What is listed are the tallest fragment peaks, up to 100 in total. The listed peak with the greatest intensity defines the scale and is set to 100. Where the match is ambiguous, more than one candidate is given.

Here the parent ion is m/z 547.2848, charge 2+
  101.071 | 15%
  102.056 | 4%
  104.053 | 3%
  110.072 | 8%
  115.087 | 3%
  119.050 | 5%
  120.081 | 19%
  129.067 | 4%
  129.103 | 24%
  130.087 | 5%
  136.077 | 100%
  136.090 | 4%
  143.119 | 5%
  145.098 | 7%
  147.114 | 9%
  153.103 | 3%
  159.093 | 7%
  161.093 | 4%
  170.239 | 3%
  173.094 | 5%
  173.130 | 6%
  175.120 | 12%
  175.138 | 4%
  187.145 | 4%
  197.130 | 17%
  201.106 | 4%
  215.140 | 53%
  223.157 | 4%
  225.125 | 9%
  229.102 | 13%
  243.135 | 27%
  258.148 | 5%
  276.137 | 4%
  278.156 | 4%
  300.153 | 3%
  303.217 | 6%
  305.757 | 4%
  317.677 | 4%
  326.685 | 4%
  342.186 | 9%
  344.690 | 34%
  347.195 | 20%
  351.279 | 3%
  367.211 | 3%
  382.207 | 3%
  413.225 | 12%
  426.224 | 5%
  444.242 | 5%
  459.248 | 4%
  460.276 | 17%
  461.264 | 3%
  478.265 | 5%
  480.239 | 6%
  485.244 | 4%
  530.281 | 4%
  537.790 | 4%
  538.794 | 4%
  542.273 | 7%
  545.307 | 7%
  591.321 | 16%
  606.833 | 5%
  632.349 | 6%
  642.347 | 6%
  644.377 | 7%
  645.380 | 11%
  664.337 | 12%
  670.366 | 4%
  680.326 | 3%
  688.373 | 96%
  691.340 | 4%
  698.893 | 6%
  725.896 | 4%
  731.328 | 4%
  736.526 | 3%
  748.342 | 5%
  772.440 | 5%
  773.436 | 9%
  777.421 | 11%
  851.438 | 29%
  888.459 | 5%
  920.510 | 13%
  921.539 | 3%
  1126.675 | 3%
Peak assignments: {"147.114": "y1 +K", "347.195": "y3 +AE", "460.276": "y4 +I", "591.321": "y5 +M", "688.373": "y6 +P", "344.690": "y6^2+", "851.438": "y7 +Y", "426.224": "y7^2+", "243.135": "b2 +EL", "129.103": "y1-H2O", "130.087": "y1-NH3", "258.148": "y2-H2O", "670.366": "y6-H2O", "225.125": "b2-H2O", "485.244": "b4-H2O", "102.056": "a1", "215.140": "a2", "201.106": "internal PM-CO", "229.102": "internal PM", "342.186": "internal PMI", "413.225": "internal PMIA", "104.053": "imm M", "136.077": "imm Y"}
Possible sequences:
* ELYPMIAEK, probability 99%
Calculated mass: 1092.5525 Da | Precursor mass error: +2.3 ppm | Share of listed intensity explained: 59% | Bonds covered: 6 of 8 | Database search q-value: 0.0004 | Source protein: Stage 0 sporulation protein A homolog (DEACI_2527, A0A8S0Y3I4) | Protein positions: 203-211 | Precursor neutral mass: 1092.555 Da | Residues whose order the peaks leave open: E1-L2, A7-E8

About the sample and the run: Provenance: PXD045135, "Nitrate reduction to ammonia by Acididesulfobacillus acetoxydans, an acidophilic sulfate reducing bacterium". The sample under study is from Acididesulfobacillus acetoxydans. The sample: strain: DSM 29876; material: cells; medium: anoxic basal medium with glycerol and yeast extract; time: mid-exponential phase; treatment: nitrate as electron acceptor (20 mM nitrate). enzyme=trypsin. Recorded with HCD fragmentation (instrument: Orbitrap Exploris 480).